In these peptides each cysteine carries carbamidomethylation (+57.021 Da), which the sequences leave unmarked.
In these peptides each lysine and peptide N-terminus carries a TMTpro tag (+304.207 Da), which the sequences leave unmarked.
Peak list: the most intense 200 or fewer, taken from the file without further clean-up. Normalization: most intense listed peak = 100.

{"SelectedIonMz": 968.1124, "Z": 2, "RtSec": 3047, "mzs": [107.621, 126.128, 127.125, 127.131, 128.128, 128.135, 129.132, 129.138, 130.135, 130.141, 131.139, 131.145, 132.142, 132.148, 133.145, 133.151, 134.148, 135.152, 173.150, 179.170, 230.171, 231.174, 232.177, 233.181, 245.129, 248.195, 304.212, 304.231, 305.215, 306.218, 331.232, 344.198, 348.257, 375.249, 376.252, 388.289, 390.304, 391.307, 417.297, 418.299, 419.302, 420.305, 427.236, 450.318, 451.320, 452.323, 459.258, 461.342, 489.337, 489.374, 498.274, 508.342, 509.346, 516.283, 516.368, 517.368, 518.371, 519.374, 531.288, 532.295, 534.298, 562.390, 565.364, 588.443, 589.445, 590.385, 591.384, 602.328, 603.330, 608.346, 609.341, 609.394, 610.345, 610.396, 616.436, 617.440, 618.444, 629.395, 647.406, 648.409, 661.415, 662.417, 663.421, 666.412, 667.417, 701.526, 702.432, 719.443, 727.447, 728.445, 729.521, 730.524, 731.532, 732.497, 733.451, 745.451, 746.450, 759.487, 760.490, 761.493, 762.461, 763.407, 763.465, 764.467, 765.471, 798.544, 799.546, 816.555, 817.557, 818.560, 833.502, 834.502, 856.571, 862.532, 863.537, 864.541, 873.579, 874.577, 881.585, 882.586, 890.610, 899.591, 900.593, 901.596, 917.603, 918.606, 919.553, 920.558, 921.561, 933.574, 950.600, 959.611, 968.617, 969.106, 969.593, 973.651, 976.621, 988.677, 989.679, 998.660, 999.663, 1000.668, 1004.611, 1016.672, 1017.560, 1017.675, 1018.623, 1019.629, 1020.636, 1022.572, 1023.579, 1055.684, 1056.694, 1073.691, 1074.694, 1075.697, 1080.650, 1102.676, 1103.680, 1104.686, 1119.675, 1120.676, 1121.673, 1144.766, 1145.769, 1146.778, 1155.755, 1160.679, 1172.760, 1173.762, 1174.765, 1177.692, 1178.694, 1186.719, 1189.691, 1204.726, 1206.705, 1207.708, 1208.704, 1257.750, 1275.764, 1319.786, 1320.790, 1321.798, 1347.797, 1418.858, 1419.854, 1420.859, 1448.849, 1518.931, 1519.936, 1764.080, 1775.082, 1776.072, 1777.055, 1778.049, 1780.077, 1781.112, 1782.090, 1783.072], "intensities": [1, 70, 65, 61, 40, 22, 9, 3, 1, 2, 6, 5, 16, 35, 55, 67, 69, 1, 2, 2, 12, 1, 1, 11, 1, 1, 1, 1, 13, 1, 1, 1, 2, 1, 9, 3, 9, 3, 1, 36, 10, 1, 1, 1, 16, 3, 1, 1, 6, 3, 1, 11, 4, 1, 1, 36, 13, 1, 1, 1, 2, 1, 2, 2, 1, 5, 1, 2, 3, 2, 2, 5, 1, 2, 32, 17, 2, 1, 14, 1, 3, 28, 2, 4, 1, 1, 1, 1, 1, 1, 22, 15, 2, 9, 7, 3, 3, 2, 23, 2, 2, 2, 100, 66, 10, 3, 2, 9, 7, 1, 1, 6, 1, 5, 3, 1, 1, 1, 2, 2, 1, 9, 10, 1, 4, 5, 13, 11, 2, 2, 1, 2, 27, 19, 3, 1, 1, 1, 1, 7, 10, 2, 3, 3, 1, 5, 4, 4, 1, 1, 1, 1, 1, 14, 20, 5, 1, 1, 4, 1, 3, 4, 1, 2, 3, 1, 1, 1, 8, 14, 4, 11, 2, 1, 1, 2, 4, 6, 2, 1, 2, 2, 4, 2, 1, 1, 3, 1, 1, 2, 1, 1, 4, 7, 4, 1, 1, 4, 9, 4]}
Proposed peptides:
* LVVLSTVGVPGTGK - 99%
PTMs: only the fixed ones; Elemental formula: C76[13C]14H157N17[15N]4O24; Theoretical neutral mass: 1934.2061 Da; Matched intensity: 73%; Backbone bonds with an ion: 13 of 13; Precursor neutral mass: 1934.210 Da; Order not shown by the fragments: none
Interpreted peaks: 451.320 -> y1; 508.342 -> y2; 609.394 -> y3; 666.412 -> y4; 763.465 -> y5; 862.532 -> y6; 919.553 -> y7; 1018.623 -> y8; 1119.675 -> y9; 1206.705 -> y10; 1319.786 -> y11; 1418.858 -> y12; 418.299 -> b1; 517.368 -> b2; 616.436 -> b3; 729.521 -> b4; 816.555 -> b5; 917.603 -> b6; 1016.672 -> b7; 1073.691 -> b8; 1172.760 -> b9; 591.384 -> y3-H2O; 745.451 -> y5-H2O; 798.544 -> b5-H2O; 899.591 -> b6-H2O; 998.660 -> b7-H2O; 1055.684 -> b8-H2O; 390.304 -> a1; 489.374 -> a2; 588.443 -> a3; 701.526 -> a4; 988.677 -> a7; 1144.766 -> a9; 305.215 -> intact tag; 126.128 -> reporter ion; 127.125 -> reporter ion; 127.131 -> reporter ion; 128.128 -> reporter ion; 128.135 -> reporter ion; 129.132 -> reporter ion; 129.138 -> reporter ion; 130.135 -> reporter ion; 130.141 -> reporter ion; 131.139 -> reporter ion; 131.145 -> reporter ion; 132.142 -> reporter ion; 132.148 -> reporter ion; 133.145 -> reporter ion; 133.151 -> reporter ion; 134.148 -> reporter ion; 135.152 -> reporter ion; 306.218 -> intact tag isotope; 391.307 -> a1 isotope; 419.302 -> b1 isotope; 420.305 -> b1 2nd isotope; 452.323 -> y1 isotope; 509.346 -> y2 isotope; 518.371 -> b2 isotope; 519.374 -> b2 2nd isotope; 589.445 -> a3 isotope; 610.396 -> y3 isotope; 617.440 -> b3 isotope; 618.444 -> b3 2nd isotope; 667.417 -> y4 isotope; 730.524 -> b4 isotope; 731.532 -> b4 2nd isotope; 746.450 -> y5-H2O isotope; 764.467 -> y5 isotope; 765.471 -> y5 2nd isotope; 799.546 -> b5-H2O isotope; 817.557 -> b5 isotope; 818.560 -> b5 2nd isotope; 863.537 -> y6 isotope; 864.541 -> y6 2nd isotope; 900.593 -> b6-H2O isotope; 901.596 -> b6-H2O 2nd isotope; 918.606 -> b6 isotope; 920.558 -> y7 isotope; 921.561 -> y7 2nd isotope; 989.679 -> a7 isotope; 1019.629 -> y8 isotope; 1020.636 -> y8 2nd isotope; 1056.694 -> b8-H2O isotope

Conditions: Sample organism: Homo sapiens. The sample: material: cells; health: childhood B cell precursor acute lymphoblastic leukemia; extract: soluble protein after heat treatment; fraction: 56. Digestion enzyme: trypsin. The instrument was Q Exactive HF, and the fragmentation method was HCD.